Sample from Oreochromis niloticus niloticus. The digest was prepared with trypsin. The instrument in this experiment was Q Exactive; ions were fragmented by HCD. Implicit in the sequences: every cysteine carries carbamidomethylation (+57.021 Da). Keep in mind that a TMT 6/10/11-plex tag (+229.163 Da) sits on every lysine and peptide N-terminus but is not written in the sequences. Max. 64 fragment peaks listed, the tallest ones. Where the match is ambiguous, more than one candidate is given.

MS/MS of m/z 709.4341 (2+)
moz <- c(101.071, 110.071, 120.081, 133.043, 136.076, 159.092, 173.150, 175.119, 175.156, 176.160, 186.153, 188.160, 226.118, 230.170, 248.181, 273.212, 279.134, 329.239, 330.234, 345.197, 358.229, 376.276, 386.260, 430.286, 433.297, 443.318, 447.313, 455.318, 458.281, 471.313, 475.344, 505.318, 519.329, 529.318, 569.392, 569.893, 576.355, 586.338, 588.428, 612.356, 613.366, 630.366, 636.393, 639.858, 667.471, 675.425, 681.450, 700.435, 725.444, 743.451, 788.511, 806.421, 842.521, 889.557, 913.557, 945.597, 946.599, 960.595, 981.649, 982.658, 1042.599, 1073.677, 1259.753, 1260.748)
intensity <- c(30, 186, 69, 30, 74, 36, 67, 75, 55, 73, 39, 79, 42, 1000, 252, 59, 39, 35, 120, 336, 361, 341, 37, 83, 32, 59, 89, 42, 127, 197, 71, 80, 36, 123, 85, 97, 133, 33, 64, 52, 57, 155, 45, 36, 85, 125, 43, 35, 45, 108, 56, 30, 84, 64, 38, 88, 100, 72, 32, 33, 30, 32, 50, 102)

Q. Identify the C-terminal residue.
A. Lysine (K).

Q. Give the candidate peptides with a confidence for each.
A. {"DIATIVAEK": 0.99}

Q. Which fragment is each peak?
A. [(230.17, "tag ion"), (345.20, "b1+"), (376.28, "y1+"), (430.29, "a2+"), (458.28, "b2+"), (505.32, "y2+"), (529.32, "b3+"), (576.36, "y3+"), (612.36, "b4-H2O+"), (630.37, "b4+"), (675.43, "y4+"), (700.44, "prec-H2O++"), (725.44, "b5-H2O+"), (743.45, "b5+"), (788.51, "y5+"), (842.52, "b6+"), (889.56, "y6+"), (913.56, "b7+"), (960.60, "y7+"), (1042.60, "b8+"), (1073.68, "y8+")]

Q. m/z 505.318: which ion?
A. The peak at m/z 505.318 comes from y2+, that is, the last 2 residues (EK), charge 1+.